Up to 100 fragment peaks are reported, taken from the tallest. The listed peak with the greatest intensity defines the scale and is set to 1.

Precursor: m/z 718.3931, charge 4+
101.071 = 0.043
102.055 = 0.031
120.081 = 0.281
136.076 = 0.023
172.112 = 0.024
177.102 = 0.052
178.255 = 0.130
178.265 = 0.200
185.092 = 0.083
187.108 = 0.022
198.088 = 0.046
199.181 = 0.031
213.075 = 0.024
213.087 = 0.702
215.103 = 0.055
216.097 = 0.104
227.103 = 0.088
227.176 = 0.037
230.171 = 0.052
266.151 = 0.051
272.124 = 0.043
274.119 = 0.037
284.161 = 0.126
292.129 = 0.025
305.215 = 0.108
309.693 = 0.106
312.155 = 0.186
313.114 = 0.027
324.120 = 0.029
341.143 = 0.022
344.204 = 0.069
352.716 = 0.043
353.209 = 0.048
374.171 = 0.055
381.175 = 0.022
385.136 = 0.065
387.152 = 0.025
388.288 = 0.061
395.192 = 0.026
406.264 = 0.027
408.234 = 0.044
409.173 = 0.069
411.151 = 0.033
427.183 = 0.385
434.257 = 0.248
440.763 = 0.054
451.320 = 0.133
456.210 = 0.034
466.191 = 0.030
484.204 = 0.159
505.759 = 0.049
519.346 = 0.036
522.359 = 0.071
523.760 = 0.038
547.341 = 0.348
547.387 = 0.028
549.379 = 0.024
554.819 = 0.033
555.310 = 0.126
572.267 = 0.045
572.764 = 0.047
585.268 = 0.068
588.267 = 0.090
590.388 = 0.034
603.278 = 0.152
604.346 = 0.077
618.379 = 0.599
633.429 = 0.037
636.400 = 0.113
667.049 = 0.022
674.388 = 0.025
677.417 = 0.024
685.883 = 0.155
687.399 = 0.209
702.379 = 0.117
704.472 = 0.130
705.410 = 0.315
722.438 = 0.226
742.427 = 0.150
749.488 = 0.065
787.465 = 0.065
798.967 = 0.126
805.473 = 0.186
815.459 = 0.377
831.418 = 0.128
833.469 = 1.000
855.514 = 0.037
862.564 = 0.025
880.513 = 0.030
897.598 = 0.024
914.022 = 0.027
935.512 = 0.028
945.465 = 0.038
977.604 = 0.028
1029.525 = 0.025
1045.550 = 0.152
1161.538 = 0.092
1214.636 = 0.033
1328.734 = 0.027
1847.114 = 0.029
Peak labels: 102.06: E immonium, 120.08: F immonium, 136.08: Y immonium, 305.22: whole tag, 440.76: y(5)^2, 451.32: y(1), 554.82: y(7)^2, 555.31: b(2), 590.39: y(2)-NH3, 604.35: y(8)^2, 674.39: a(3), 685.88: y(9)^2, 702.38: b(3), 742.43: y(10)^2, 798.97: y(11)^2, 831.42: b(4), 855.51: y(12)^2, 880.51: y(5), 945.47: b(5), 1161.54: b(7)
ID: [+304.2071]-SYFENTDILIYVIDSADRK[+304.2071] [0.99]
Formula: C118[13C]14H206N26[15N]4O40 | Monoisotopic mass: 2869.5359 Da | Error: +2.6 ppm | Bonds covered: 12 of 18 | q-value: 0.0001

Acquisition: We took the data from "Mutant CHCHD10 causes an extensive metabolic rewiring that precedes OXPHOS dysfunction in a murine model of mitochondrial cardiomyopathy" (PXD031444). The sample originates from Mus musculus. Experimental condition: material: heart. The proteins were cleaved with trypsin. Instrument: Orbitrap Fusion Lumos (fragmentation by HCD).